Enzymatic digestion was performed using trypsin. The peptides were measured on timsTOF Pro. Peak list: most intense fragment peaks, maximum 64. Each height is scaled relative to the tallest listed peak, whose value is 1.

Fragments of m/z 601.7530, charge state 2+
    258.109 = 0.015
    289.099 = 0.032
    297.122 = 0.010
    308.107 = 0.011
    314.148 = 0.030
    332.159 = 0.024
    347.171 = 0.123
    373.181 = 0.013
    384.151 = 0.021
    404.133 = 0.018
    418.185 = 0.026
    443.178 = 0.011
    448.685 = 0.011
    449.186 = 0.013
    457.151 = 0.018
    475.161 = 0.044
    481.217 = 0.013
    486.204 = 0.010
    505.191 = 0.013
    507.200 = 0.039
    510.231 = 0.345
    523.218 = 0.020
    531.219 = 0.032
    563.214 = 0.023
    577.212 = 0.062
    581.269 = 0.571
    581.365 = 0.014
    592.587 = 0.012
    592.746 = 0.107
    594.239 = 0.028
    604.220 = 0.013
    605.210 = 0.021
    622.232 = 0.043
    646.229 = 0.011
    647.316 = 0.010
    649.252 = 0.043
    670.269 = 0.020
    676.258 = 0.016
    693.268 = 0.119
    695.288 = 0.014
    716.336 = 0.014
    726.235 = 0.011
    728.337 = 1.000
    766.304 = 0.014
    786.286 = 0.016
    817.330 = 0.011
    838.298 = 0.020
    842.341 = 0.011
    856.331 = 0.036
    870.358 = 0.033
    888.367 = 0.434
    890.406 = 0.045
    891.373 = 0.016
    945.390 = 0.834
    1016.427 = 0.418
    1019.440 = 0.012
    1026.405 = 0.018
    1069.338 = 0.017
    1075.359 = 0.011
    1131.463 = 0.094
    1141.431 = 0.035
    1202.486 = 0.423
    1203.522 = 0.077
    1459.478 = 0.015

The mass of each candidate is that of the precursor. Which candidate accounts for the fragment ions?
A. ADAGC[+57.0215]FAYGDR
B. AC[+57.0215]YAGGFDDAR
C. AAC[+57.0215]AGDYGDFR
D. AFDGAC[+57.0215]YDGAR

The answer is A. b and y ion matches: 13 for A, 1 for B, 1 for C and 3 for D.

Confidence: 0.99
Assigned peaks: 258.109 -> b3, 289.099 -> internal-AGC[+57.0215], 297.122 -> b4-H2O, 308.107 -> internal-C[+57.0215]F, 347.171 -> y3, 457.151 -> b5-H2O, 475.161 -> b5, 510.231 -> y4, 581.269 -> y5, 592.746 -> prec-H2O++, 594.239 -> a6, 604.220 -> b6-H2O, 622.232 -> b6, 693.268 -> b7, 728.337 -> y6, 856.331 -> b8, 870.358 -> y7-H2O, 888.367 -> y7, 945.390 -> y8, 1016.427 -> y9, 1131.463 -> y10, 1202.486 -> prec